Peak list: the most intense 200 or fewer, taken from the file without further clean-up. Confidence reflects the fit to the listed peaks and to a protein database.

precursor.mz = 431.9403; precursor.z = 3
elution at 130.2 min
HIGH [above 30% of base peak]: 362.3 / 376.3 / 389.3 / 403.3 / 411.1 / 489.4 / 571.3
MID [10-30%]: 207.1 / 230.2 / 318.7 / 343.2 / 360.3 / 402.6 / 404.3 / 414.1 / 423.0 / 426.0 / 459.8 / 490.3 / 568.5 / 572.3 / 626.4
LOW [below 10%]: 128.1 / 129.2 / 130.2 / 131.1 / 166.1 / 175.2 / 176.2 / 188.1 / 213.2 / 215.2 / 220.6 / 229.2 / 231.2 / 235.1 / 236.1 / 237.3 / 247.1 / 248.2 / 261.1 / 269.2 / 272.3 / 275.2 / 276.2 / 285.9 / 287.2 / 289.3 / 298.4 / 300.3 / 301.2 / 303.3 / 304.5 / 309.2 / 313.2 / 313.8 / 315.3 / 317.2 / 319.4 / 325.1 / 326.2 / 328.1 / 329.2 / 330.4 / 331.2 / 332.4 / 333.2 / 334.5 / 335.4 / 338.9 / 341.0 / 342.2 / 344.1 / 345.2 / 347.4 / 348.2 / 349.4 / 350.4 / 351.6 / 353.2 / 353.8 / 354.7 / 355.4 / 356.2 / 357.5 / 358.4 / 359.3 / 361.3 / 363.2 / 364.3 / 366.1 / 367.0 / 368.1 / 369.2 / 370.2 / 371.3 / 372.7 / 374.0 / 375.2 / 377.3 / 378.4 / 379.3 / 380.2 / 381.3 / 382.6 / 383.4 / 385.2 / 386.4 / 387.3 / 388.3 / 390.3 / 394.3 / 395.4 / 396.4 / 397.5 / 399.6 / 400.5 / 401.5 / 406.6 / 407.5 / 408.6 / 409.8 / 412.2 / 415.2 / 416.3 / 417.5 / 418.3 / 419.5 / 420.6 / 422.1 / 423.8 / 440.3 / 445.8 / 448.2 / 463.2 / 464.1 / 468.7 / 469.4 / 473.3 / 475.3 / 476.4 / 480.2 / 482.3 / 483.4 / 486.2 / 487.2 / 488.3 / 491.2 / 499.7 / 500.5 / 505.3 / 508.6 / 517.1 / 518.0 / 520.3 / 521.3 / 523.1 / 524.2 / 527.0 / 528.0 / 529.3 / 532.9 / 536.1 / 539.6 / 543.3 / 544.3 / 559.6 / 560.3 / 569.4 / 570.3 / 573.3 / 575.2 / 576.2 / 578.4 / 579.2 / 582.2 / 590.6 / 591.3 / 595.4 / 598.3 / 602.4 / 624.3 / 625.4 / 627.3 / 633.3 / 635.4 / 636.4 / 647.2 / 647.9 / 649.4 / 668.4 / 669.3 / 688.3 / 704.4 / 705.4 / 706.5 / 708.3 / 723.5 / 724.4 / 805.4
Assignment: [TMT6plex]-LPMPHLK[TMT6plex]
Confidence: high
Runners-up: n/a
PTMs: a TMT 6/10/11-plex tag on the N-terminus and a TMT 6/10/11-plex tag on K7; Elemental formula: C55[13C]8H106N12[15N]2O12S; Explained intensity: 45%; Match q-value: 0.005; Stretches of unproven order: none
Ion assignments:
  489.4 y(2)
  571.3 b(3)
  403.3 b(5)^2+
  376.3 y(1)
  362.3 y(4)^2+
  572.3 b(3) isotope
  626.4 y(3)
  490.3 y(2) isotope
  426.0 precursor-H2O^3+
  459.8 b(6)^2+
  343.2 b(1)
  313.8 y(3)^2+
  377.3 y(1) isotope
  668.4 b(4)
  543.3 a(3)
  627.3 y(3) isotope
  723.5 y(4)
  315.3 a(1)
  440.3 b(2)
  669.3 b(4) isotope
  724.4 y(4) isotope

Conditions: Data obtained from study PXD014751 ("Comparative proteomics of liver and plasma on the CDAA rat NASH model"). Species sampled: Rattus norvegicus. The sample: strain: Han Wistar (RjHan:WI); time: 12 weeks on diet; diet: CDAA and CSAA animals mixed in one TMT plex. The peptides come from proteins digested with trypsin. Instrument: Orbitrap Fusion Lumos (fragmentation by CID). Fragments were measured at unit resolution, so match them within 0.5 m/z.